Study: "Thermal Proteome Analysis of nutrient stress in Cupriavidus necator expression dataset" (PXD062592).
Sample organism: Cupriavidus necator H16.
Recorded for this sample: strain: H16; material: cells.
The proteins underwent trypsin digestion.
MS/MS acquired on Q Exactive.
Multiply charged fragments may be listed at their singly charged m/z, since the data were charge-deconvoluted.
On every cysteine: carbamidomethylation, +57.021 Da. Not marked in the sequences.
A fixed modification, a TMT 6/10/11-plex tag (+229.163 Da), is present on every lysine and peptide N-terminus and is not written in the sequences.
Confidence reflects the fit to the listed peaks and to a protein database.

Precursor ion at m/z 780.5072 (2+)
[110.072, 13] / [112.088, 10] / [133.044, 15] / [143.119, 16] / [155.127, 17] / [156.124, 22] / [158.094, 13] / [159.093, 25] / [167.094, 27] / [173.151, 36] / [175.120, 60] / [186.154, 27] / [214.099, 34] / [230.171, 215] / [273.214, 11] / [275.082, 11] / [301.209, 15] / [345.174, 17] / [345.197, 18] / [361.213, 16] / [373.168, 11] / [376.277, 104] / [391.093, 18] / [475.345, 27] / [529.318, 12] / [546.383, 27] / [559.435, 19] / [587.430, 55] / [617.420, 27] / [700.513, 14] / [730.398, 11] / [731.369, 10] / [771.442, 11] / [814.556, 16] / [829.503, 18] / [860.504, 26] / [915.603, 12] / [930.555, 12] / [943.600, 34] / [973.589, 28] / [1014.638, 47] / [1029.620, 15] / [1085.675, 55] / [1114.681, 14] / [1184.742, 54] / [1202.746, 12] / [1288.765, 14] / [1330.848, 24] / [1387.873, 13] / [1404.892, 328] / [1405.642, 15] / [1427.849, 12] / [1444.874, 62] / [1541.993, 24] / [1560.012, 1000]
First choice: KLNEAAVK, high
PTMs: only the fixed ones | Theoretical neutral mass: 1559.0015 Da | Error: -1.1 ppm | Protein match: Probable extra-cytoplasmic solute receptor (H16_A0592, Q0KE31) | Position in protein: 265-272
What each peak is:
  376.28 y1
  475.35 y2
  546.38 y3
  617.42 y4
  860.50 y6
  973.59 y7
  587.43 b1
  700.51 b2
  814.56 b3
  943.60 b4
  1014.64 b5
  1085.68 b6
  1184.74 b7
  559.44 a1
  915.60 a4
  1560.01 prec
  230.17 tag ion